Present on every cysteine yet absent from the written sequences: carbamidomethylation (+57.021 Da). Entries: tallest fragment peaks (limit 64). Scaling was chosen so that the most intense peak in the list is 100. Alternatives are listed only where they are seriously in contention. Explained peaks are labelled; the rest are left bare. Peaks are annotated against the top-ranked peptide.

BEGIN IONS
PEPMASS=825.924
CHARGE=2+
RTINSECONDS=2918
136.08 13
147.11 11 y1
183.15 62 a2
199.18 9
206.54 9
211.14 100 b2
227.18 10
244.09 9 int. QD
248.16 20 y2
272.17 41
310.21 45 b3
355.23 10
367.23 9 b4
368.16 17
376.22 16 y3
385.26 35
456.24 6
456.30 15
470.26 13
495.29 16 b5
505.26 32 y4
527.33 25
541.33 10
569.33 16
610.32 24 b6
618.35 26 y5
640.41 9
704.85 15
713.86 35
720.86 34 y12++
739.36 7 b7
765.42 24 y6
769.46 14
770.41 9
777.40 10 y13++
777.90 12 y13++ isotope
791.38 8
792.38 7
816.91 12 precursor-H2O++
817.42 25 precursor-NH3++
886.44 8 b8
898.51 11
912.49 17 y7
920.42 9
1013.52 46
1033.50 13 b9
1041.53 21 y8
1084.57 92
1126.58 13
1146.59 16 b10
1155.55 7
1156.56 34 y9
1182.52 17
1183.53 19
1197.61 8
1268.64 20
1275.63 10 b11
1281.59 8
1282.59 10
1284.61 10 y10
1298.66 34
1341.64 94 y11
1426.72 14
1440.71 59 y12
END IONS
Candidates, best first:
  PLVGQDEFFLEQTK, very strong
Matched intensity: 55%
Observed mass: 1649.833 Da

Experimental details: Sample source (organism): Homo sapiens. Proteins were digested with trypsin. Frag. method: HCD.